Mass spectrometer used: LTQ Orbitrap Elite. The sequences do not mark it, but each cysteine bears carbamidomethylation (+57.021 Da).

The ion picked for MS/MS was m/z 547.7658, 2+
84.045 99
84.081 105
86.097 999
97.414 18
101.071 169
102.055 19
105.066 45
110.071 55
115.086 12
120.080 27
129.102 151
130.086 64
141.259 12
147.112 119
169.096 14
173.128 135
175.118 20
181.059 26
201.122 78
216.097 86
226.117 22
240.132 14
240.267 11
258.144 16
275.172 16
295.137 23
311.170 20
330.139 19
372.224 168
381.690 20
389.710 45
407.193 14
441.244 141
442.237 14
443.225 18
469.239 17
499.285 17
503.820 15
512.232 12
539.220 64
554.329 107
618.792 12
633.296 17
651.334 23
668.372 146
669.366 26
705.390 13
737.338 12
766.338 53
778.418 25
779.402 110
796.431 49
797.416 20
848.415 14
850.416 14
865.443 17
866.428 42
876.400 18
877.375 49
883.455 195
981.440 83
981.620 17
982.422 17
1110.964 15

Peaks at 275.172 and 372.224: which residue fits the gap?
A residue mass of 97.053, that of proline (P), matches the observed gap of 97.052.

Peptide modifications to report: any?
Yes, the peptide is modified: phosphorylation on S6.

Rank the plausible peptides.
ISQNIS(+79.97)PQK (very high)

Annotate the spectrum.
imm Q-NH3 (84.045) | imm K-NH3 (84.081) | imm L/I (86.097) | imm Q (101.071) | y_1-H2O (129.102) | y_1-NH3 (130.086) | y_1 (147.112) | a_2 (173.128) | b_2 (201.122) | SQ internal (216.097) | PQ internal (226.117) | y_2-NH3 (258.144) | y_2 (275.172) | b_3-H2O (311.170) | SQN internal (330.139) | y_3 (372.224) | y_4-H3PO4 (441.244) | y_8-H3PO4^2+ (442.237) | b_4 (443.225) | y_4 (539.220) | y_5-H3PO4 (554.329) | y_6-H3PO4 (668.372) | y_6-H3PO4 isotope (669.366) | y_6 (766.338) | y_7-H3PO4 (796.431) | y_7-H2O (876.400) | y_7-NH3 (877.375) | y_8-H3PO4 (883.455) | y_8 (981.440)